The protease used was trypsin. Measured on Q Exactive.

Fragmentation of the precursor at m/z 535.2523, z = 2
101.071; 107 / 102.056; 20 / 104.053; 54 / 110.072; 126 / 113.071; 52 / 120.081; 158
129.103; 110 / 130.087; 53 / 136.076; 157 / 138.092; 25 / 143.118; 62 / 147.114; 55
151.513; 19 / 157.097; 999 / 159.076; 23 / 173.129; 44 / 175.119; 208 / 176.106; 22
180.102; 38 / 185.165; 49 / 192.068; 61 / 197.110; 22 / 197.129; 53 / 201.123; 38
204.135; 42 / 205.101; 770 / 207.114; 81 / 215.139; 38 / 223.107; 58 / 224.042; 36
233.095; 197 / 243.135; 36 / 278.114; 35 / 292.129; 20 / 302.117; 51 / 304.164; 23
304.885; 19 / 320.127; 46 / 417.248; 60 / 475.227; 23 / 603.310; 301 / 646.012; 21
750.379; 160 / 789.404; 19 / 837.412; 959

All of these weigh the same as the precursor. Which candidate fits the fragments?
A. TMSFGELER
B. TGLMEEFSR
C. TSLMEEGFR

Choose A, TMSFGELER.

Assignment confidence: confident
Fragment annotation: {"102.056": "Imm-E", "104.053": "Imm-M", "120.081": "Imm-F", "175.119": "y1", "205.101": "a2", "215.139": "int(EL-CO)", "233.095": "b2", "243.135": "int(EL)", "292.129": "a3", "302.117": "b3-H2O", "304.164": "y2", "320.127": "b3", "417.248": "y3", "603.310": "y5", "750.379": "y6", "837.412": "y7"}